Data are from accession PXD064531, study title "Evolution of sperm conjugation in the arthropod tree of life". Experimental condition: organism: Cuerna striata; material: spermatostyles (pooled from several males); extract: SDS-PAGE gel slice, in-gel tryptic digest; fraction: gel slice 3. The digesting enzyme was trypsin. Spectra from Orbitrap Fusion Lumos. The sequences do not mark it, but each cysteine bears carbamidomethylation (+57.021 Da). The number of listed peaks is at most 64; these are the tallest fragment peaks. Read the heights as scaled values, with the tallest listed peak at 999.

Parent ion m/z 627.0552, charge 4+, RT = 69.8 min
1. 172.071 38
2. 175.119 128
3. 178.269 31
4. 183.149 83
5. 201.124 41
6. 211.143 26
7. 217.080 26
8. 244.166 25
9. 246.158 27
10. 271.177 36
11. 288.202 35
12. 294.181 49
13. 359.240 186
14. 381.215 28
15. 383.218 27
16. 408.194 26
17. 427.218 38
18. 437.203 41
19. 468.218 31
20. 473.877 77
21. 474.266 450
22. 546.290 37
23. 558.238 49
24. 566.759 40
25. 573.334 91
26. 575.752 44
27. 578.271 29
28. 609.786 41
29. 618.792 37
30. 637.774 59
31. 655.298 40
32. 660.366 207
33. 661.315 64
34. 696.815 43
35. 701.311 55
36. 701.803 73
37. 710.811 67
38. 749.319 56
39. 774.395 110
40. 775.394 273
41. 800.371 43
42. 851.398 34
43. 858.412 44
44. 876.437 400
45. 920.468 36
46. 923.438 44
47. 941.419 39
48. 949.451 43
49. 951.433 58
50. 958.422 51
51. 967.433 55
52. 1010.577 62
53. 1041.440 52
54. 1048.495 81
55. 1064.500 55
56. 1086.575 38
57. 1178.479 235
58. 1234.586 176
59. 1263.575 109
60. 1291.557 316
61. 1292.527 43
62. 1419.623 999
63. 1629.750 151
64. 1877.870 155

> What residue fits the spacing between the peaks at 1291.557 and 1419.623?
Gap of 128.066 observed, consistent with residue mass 128.059 for glutamine (Q).

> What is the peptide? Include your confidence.
NSSHDKDAADHLQPLTDSVDAIR (confident)

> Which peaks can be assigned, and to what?
b13 = 1419.623; y4 = 474.266; y8 = 876.437; b12 = 1291.557; y7 = 775.394; b11 = 1178.479; y6 = 660.366; y3 = 359.240; b15 = 1629.750; y1 = 175.119; a12 = 1263.575; y5 = 573.334; internal-PL-28 = 183.149; b13(3+) = 473.877; b13-17(2+) = 701.803; b12-17(2+) = 637.774; b13-18(2+) = 701.311; b18-17(2+) = 958.422; y10 = 1086.575; internal-PLTD = 427.218; y2-17 = 271.177; y2 = 288.202; internal-SHDK = 468.218; internal-TD = 217.080; internal-PL = 211.143

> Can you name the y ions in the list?
y1, y2, y3, y4, y5, y6, y7, y8 and y10.

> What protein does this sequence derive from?
MICOS complex subunit MIC60 (g.36587, A0A1B6FPY3, Cuerna arida), residues 122 to 144.